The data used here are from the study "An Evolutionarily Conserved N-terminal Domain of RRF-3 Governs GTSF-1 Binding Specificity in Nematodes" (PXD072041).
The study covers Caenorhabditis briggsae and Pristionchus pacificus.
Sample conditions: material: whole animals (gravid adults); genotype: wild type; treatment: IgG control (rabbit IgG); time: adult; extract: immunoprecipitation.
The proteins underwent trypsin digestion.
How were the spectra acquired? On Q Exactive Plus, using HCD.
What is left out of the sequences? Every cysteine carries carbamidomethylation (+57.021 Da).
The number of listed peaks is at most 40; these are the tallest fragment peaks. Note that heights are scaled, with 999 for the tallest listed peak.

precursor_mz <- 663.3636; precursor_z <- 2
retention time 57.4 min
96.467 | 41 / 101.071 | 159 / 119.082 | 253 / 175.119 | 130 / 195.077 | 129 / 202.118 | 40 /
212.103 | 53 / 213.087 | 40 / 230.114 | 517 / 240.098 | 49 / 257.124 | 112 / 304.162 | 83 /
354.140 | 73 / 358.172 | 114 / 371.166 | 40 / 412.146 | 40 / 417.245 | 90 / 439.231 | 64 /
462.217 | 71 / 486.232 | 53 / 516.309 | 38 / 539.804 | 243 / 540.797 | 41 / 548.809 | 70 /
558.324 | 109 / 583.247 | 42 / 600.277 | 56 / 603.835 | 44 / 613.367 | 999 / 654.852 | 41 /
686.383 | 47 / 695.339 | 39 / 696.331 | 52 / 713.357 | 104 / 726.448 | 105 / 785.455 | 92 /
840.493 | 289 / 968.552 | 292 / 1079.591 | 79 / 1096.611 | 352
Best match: TQQQNIPVLER (99%)
Modified residues: none
Elemental formula: C56H96N18O19
Error: +2.1 ppm
Bonds covered: 9 of 10
Observed mass: 1324.713 Da
Order taken from the database: T1-Q2
Identified fragments:
101.07	immonium Q
175.12	y1
202.12	a2
212.10	b2-H2O
213.09	b2-NH3
230.11	b2
257.12	internal QQ
304.16	y2
358.17	b3
371.17	internal QQN
417.25	y3
486.23	b4
516.31	y4
539.80	y9-H2O²⁺
548.81	y9²⁺
583.25	b5-NH3
600.28	b5
603.84	y10-H2O²⁺
613.37	y5
654.85	parent-NH3²⁺
696.33	b6-NH3
713.36	b6
726.45	y6
840.49	y7
968.55	y8
1079.59	y9-NH3
1096.61	y9